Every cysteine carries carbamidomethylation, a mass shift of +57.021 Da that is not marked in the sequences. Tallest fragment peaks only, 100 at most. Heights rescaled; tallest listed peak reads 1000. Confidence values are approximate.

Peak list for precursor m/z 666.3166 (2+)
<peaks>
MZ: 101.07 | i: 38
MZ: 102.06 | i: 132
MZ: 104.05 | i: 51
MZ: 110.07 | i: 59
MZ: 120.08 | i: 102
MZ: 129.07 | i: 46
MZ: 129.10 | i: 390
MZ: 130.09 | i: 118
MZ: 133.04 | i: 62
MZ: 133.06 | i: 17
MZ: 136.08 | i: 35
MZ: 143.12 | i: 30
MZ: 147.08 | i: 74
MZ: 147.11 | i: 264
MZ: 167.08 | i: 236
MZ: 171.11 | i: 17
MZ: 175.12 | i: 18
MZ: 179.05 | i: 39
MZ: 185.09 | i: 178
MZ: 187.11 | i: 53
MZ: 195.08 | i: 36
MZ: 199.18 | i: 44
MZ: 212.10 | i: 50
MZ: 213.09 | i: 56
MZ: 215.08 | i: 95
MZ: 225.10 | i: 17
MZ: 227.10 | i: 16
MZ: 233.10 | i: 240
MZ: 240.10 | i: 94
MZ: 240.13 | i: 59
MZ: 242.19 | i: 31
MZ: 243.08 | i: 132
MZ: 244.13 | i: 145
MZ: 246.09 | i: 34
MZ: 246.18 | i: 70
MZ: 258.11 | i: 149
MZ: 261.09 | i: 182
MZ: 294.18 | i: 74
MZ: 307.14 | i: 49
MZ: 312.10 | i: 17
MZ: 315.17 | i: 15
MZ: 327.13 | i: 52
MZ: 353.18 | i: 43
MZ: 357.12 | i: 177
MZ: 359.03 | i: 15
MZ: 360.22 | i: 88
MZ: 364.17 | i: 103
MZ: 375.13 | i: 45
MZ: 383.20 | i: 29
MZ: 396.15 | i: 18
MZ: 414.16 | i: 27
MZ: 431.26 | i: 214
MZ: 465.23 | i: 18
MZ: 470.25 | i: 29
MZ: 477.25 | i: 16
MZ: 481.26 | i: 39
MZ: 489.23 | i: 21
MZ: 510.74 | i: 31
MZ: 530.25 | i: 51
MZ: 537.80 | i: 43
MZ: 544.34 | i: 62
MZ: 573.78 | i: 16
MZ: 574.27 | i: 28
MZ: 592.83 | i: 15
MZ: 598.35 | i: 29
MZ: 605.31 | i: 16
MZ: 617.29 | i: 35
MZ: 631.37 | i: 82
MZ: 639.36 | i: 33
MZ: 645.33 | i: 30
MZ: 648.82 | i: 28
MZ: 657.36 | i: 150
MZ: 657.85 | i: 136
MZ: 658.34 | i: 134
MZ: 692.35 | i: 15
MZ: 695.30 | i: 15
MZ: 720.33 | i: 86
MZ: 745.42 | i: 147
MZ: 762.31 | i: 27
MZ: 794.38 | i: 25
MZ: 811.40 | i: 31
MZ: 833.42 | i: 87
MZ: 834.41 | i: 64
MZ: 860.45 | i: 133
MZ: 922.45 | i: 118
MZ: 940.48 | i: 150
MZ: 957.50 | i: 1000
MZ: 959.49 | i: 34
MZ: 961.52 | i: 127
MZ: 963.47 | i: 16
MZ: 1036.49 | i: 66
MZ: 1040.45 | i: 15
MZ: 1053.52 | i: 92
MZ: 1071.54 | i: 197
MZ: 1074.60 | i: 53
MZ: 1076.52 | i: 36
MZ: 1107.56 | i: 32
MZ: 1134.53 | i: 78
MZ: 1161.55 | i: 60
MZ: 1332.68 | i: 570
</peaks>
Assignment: EMNPDNSIANVK - 0.99
Chemical formula: C54H90N16O21S
Mass error: -0.1 ppm
Bond coverage: 10 of 11
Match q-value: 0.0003
Protein's organism: Nematostella vectensis
Observed mass: 1330.619 Da
Ions assigned: 147.11 [y1], 246.18 [y2], 360.22 [y3], 431.26 [y4], 544.34 [y5], 631.37 [y6], 745.42 [y7], 860.45 [y8], 957.50 [y9], 1071.54 [y10], 261.09 [b2], 375.13 [b3], 129.10 [y1-H2O], 130.09 [y1-NH3], 940.48 [y9-NH3], 470.25 [y9-H2O(2+)], 243.08 [b2-H2O], 357.12 [b3-H2O], 102.06 [a1], 233.10 [a2], 185.09 [int(PD-CO)], 212.10 [int(NP)], 213.09 [int(PD)], 246.09 [int(MN)], 315.17 [int(NSI)], 327.13 [int(NPD)], 414.16 [int(PDNS)], 104.05 [imm. M]

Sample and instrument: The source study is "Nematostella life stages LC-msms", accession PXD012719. Derived from Nematostella vectensis. Enzyme used for proteolysis: trypsin. The experiment used Q Exactive as its mass spectrometer. Multiply charged fragments may be listed at their singly charged m/z, since the data were charge-deconvoluted.